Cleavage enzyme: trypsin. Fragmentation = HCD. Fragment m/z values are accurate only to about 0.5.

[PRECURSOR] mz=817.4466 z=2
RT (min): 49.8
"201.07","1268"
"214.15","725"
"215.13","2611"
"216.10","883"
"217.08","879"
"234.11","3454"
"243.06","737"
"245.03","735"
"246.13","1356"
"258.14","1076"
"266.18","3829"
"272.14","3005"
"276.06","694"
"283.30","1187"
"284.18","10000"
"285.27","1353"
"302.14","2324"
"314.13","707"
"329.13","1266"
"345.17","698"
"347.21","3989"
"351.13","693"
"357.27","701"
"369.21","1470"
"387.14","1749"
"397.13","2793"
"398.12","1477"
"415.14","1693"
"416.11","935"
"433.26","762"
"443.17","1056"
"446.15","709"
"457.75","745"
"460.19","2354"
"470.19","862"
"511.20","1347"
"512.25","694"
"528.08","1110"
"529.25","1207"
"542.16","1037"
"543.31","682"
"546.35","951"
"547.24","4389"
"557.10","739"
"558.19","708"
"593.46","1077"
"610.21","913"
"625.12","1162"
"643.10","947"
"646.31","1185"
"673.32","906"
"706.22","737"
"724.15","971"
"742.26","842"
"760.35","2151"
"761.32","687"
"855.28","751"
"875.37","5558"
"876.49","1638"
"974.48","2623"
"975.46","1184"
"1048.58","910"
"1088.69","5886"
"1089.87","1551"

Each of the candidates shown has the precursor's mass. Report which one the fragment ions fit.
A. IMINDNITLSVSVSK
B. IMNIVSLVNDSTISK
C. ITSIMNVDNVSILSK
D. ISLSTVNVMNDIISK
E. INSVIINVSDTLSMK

Best fit: C
Per candidate, the matched b and y ions number 3 for A, 4 for B, 14 for C, 6 for D and 1 for E.

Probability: 0.99
Peak assignments: 234.11 y(2), 347.21 y(3), 460.19 y(4), 547.24 y(5), 646.31 y(6), 760.35 y(7), 875.37 y(8), 974.48 y(9), 1088.69 y(10), 610.21 y(11)^2+, 215.13 b(2), 302.14 b(3), 415.14 b(4), 546.35 b(5), 329.13 y(3)-H2O, 443.17 y(4)-NH3, 284.18 b(3)-H2O, 397.13 b(4)-H2O, 387.14 a(4), 529.25 y(5)-H2O or b(5)-NH3, 761.32 y(7) isotope, 876.49 y(8) isotope, 975.46 y(9) isotope, 1089.87 y(10) isotope